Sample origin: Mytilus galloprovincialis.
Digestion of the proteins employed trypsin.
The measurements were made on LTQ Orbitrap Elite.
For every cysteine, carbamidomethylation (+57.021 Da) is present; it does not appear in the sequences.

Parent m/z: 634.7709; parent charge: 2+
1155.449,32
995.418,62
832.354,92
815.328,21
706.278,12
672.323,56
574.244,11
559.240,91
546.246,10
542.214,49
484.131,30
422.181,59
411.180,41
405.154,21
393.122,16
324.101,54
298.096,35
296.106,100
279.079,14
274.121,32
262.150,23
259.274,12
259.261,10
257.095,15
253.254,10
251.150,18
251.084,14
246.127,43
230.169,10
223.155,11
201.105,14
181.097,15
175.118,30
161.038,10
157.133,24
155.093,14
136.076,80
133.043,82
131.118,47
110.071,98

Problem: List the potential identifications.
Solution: ICYCLHCSR 99%

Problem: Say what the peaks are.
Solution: y1 at 175.118 | y2 at 262.150 | y3 at 422.181 | y4 at 559.240 | y5 at 672.323 | y6 at 832.354 | y7 at 995.418 | y8 at 1155.449 | b2 at 274.121 | y3-NH3 at 405.154 | y4-NH3 at 542.214 | y6-NH3 at 815.328 | a2 at 246.127 | LH-CO internal at 223.155 | LH internal at 251.150 | CY-CO internal at 296.106 | HC internal at 298.096 | CY internal at 324.101 | CLH internal at 411.180 | CYC internal at 484.131 | YCLH internal at 574.244 | imm. H at 110.071 | imm. C(cam) at 133.043 | imm. Y at 136.076

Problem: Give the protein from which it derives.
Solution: Myticin C (B8RD05), residues 52 to 60; number of other genes with the same peptide: 31.

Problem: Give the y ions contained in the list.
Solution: y1, y2, y3, y4, y5, y6, y7 and y8.

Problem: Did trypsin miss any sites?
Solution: None.